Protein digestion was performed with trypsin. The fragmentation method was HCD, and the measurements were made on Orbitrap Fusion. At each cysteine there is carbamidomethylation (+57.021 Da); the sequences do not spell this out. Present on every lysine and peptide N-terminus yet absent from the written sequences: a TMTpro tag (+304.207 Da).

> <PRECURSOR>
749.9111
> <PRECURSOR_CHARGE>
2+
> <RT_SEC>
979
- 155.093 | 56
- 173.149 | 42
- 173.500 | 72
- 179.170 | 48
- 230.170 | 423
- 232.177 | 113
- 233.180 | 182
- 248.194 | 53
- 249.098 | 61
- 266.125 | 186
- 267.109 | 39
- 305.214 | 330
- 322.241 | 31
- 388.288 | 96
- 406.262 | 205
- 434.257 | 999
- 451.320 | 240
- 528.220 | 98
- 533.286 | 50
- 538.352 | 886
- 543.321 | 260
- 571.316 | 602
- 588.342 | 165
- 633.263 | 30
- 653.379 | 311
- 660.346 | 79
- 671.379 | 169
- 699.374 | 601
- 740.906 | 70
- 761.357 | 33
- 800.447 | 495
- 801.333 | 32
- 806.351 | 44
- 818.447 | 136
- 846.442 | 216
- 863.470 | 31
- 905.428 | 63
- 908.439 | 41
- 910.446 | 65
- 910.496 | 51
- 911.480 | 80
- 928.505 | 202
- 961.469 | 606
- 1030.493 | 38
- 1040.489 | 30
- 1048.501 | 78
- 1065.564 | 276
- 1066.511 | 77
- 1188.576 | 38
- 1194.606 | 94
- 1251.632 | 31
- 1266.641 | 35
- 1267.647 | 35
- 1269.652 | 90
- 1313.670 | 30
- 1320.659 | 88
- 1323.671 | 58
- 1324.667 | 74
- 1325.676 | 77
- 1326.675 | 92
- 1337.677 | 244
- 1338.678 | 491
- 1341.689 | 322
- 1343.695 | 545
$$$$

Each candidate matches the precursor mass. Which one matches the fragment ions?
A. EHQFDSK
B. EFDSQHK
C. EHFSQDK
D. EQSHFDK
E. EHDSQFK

Choose A, EHQFDSK.

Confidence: 0.99
Fragment annotation:
  451.320 y1+
  538.352 y2+
  653.379 y3+
  800.447 y4+
  928.505 y5+
  1065.564 y6+
  533.286 y6++
  434.257 b1+
  571.316 b2+
  699.374 b3+
  846.442 b4+
  961.469 b5+
  1048.501 b6+
  910.496 y5-H2O+
  911.480 y5-NH3+
  1030.493 b6-H2O+
  406.262 a1+
  543.321 a2+
  671.379 a3+
  818.447 a4+
  740.906 p-H2O++
  266.125 int(HQ)
  528.220 int(HQFD)
  305.214 cleaved tag